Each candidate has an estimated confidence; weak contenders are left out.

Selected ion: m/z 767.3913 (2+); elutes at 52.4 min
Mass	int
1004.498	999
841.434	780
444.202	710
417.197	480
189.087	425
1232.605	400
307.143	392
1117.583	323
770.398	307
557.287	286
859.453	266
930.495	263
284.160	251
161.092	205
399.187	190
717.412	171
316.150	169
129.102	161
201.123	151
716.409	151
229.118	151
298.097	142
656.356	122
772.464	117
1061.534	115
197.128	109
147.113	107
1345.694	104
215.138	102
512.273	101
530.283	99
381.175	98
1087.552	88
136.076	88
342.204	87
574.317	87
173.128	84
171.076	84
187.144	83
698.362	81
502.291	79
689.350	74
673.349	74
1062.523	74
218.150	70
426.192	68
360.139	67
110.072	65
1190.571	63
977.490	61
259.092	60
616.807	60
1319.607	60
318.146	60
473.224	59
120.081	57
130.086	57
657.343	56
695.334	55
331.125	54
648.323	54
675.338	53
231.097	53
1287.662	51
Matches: {"TSLDLYANVIHC[+57.0215]K": "99%"}
Formula: C67H108N18O21S; Protein match: Isocitrate dehydrogenase [NAD] subunit gamma 1, mitochondrial (Idh3g, P70404); Residues: 137-149; Protein's organism: Mus musculus
Ions assigned:
  1004.50 y8
  841.43 y7
  444.20 y3
  417.20 b4
  189.09 b2
  1232.61 y10
  307.14 y2
  1117.58 y9
  770.40 y6
  557.29 y4
  284.16 b3-H2O
  161.09 a2
  399.19 b4-H2O
  316.15 int(SLD)
  129.10 y1-H2O
  201.12 int(SL)
  229.12 int(LD)
  298.10 int(HC[+57.0215])
  656.36 y5
  147.11 y1
  1345.69 y11
  512.27 b5-H2O
  530.28 b5
  136.08 Imm-Y
  342.20 int(LDL)
  173.13 int(SL-CO)
  171.08 b2-H2O
  502.29 a5
  673.35 y11++
  426.19 y3-H2O
  110.07 Imm-H
  977.49 b9
  616.81 y10++
  130.09 y1-NH3
  675.34 b6-H2O

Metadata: Sample species: Mus musculus. The peptides come from proteins digested with trypsin. The peptide ions were fragmented by HCD; the mass spectrometer was Q Exactive HF.